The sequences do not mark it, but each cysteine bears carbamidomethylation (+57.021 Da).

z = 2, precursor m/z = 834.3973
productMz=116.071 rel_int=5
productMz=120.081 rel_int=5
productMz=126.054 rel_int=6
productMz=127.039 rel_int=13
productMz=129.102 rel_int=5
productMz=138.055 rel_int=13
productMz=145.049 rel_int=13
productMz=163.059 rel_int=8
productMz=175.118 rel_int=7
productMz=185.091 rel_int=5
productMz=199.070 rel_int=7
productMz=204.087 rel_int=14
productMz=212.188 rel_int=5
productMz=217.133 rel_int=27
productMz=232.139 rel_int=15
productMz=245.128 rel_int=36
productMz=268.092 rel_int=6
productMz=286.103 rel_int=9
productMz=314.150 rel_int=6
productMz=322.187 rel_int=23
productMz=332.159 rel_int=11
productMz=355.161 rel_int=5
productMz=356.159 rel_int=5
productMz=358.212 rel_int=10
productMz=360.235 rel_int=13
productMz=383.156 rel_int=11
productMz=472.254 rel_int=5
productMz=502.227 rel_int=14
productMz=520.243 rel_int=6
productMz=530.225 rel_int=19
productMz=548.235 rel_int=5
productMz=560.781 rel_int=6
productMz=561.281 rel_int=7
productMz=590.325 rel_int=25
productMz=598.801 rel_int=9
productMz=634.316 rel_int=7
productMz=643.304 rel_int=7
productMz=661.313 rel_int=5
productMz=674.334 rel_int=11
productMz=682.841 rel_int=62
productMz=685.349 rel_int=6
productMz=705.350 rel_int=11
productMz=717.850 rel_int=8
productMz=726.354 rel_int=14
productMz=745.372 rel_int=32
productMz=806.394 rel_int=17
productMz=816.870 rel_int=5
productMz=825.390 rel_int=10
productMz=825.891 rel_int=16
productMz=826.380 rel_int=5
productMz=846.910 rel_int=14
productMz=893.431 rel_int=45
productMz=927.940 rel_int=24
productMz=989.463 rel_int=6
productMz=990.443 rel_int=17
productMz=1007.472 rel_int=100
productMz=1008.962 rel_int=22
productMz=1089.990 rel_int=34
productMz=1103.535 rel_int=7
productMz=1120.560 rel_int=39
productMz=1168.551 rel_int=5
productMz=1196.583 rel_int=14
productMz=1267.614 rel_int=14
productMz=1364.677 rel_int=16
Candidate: ESSPFINSTDTEKGR
How sure: 0.99
Modified residues: none; Chemical formula: C69H110N20O28; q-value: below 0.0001; Order not shown by the fragments: E1-S2, T11-E12
Peak annotations: y1 175.12 | y2 232.14 | y3 360.24 | y5 590.33 | y6 705.35 | y7 806.39 | y8 893.43 | y9 1007.47 | y10 1120.56 | y10²⁺ 560.78 | y11 1267.61 | y11²⁺ 634.32 | y12 1364.68 | y12²⁺ 682.84 | y13²⁺ 726.35 | b5 548.24 | b6 661.31 | y4-NH3 472.25 | y9-H2O 989.46 | y9-NH3 990.44 | y10-NH3 1103.54 | y12-NH3²⁺ 674.33 | y13-NH3²⁺ 717.85 | b2-H2O 199.07 | b3-H2O 286.10 | b4-H2O 383.16 | b5-H2O 530.23 | b6-H2O 643.30 | a5 520.24 | precursor-H2O²⁺ 825.39 | precursor-NH3²⁺ 825.89 | int SP 185.09 | int PF-CO 217.13 | int PF 245.13 | int SPF-H2O 314.15 | int SPF 332.16 | int PFI 358.21 | immonium F 120.08 | y10²⁺+i 561.28 | precursor-NH3²⁺+i 826.38

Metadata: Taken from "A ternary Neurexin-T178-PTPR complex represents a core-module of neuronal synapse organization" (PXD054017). Species in the dataset: Mus musculus and Rattus norvegicus. Sample conditions: material: brain membrane fraction; treatment: none (input membranes); method: Q Exactive HF-X, HCD top25. Protein digestion was performed with trypsin. Fragmentation = HCD.